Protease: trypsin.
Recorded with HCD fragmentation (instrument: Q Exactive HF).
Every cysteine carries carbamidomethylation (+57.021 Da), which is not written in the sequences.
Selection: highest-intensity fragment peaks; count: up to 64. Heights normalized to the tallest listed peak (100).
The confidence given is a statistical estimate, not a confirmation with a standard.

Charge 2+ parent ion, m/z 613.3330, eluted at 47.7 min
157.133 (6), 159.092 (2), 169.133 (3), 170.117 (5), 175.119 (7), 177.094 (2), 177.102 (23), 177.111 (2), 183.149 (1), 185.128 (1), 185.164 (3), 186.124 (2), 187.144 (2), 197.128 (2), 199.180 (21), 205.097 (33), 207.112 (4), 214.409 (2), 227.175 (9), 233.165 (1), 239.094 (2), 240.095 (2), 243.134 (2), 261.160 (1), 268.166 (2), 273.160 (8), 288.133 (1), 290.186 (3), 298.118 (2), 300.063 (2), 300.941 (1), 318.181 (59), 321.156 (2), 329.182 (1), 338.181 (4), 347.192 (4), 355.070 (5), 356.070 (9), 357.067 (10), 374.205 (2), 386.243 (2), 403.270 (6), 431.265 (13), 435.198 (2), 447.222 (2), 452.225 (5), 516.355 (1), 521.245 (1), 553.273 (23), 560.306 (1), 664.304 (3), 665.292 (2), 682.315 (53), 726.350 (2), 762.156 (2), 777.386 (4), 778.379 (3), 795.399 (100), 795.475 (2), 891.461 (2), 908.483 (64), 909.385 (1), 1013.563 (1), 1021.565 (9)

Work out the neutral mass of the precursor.
From (m/z − 1.00728) × 2 we get 1224.651 Da.

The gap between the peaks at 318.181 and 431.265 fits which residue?
Peak-to-peak difference 113.084; matches leucine or isoleucine (L/I), residue mass 113.084.

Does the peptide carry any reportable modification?
None to report.

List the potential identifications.
1) GFIIIETNYR (confidence 0.99)

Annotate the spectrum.
y1 175.12
y2 338.18
y3 452.23
y4 553.27
y5 682.32
y6 795.40
y7 908.48
y8 1021.57
b2 205.10
b3 318.18
b4 431.27
y2-17 321.16
y3-17 435.20
y5-18 664.30
y5-17 665.29
y6-18 777.39
y6-17 778.38
y7-17 891.46
a2 177.10
a3 290.19
a4 403.27
int. II-28 199.18
int. II 227.18
int. FI-28 233.17
int. IE 243.13
int. FI 261.16

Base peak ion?
The m/z 795.399 peak is y6, meaning the last 6 residues (IETNYR), charge 1+.

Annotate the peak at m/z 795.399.
Peak m/z 795.399 -> y6: the last 6 residues (IETNYR), charge 1+.